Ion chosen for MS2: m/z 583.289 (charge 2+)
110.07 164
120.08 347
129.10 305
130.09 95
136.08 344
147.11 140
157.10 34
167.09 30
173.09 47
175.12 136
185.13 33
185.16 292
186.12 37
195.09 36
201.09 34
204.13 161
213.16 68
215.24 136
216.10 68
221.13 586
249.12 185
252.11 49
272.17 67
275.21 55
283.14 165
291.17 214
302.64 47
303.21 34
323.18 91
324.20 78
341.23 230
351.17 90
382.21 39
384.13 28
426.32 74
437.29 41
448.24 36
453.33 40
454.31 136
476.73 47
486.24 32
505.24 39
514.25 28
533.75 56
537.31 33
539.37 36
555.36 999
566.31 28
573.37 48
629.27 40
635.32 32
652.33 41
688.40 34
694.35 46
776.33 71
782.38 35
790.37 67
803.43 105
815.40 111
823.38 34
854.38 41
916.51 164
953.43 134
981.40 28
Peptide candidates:
1) VGGHYDFVSGK, probability 0.99
Modifications: none
Calculated mass: 1164.5564 Da
Backbone bonds with an ion: 10 of 10
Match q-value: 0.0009
Identified fragments: y1 +K (147.11), y2 +G (204.13), y3 +S (291.17), y5 +FV (537.31), y6 +D (652.33), y7 +Y (815.40), y8^2 +H (476.73), y9^2 +G (505.24), y10^2 +G (533.75), b2 +VG (157.10), b4 +GH (351.17), b5 +Y (514.25), b6 +D (629.27), b7 +F (776.33), y1-NH3 (130.09), a2 (129.10), a3 (186.12), a4 (323.18), int GGH (252.11), immonium H (110.07), immonium F (120.08), immonium Y (136.08)

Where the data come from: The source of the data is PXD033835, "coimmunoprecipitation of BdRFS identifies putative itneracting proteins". The sample was taken from Brachypodium distachyon. The peptides come from proteins digested with trypsin. The instrument was Q Exactive HF, and the fragmentation method was HCD.